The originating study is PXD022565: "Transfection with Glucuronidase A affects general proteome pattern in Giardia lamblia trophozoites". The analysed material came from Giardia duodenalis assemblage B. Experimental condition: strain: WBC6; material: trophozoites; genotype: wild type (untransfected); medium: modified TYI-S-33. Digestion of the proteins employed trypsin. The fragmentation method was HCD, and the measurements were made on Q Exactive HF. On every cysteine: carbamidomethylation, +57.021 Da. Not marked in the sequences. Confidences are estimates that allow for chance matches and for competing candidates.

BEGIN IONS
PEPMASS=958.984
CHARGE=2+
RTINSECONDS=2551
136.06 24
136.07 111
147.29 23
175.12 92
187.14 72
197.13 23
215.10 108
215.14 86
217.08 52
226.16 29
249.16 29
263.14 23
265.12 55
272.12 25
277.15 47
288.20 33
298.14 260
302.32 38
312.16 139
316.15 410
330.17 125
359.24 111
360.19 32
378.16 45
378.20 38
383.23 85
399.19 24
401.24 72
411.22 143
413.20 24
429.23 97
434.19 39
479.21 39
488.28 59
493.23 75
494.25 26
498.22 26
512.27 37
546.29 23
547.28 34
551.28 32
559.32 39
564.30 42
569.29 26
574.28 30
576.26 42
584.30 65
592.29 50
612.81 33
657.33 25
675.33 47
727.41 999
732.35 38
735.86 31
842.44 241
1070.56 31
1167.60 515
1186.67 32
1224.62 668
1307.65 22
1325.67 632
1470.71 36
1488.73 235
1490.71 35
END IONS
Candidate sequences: {"VDTLYTGPLDDPAAEAIR": "very strong, 99%"}
Elemental formula: C84H133N21O30
Theoretical neutral mass: 1915.9527 Da
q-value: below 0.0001
Source protein: Protein Translation Elongation factor 2 (EF-2) (QR46_1356, A0A132NX19)
Position in protein: 401-418
Organism: Giardia duodenalis
Fragment assignments: 175.12 y1, 288.20 y2, 359.24 y3, 488.28 y4, 559.32 y5, 727.41 y7, 842.44 y8, 1167.60 y11, 584.30 y11++, 1224.62 y12, 612.81 y12++, 1325.67 y13, 1488.73 y14, 215.10 b2, 316.15 b3, 429.23 b4, 592.29 b5, 1307.65 y13-H2O, 1470.71 y14-H2O, 298.14 b3-H2O, 411.22 b4-H2O, 574.28 b5-H2O, 675.33 b6-H2O, 732.35 b7-H2O, 401.24 a4, 564.30 a5, 187.14 int. TL-CO, 197.13 int. TL-H2O, 215.14 int. TL, 217.08 int. DT, 249.16 int. LY-CO, 265.12 int. YT, 272.12 int. AAE, 277.15 int. LY, 312.16 int. DTL-H2O, 330.17 int. DTL, 360.19 int. TLY-H2O, 378.20 int. TLY, 493.23 int. DTLY, 136.07 immonium Y